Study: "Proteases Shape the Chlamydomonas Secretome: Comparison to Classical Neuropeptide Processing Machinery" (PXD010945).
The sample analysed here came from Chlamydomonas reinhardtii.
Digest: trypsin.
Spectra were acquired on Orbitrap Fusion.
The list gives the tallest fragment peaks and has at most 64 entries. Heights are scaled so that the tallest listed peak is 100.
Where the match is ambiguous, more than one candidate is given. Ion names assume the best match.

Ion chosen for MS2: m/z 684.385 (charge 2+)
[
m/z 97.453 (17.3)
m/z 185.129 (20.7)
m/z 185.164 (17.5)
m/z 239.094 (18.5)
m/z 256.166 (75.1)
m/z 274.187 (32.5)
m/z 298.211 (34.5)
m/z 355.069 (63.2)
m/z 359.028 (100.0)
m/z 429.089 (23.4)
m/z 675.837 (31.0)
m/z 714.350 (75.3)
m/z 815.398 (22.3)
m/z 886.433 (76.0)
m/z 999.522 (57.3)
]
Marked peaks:
ion	m/z
y2	274.187
y6	714.350
y7	815.398
y8	886.433
y9	999.522
b2	185.129
b3	256.166
ALL internal	298.211
Matches: {"LAALLATPNNDVR": "high"}
Chemical formula: C59H102N18O19
Calculated monoisotopic mass: 1366.7569 Da
Matched intensity: 59%
Backbone bonds with an ion: 7 of 12
Source protein: Vacuolar protein 8 (CHLRE_01g032000v5, A0A2K3E6S2)
Protein positions: 189-201
Order not fixed by the main ion series: L1-A2, P8-D11, V12-R13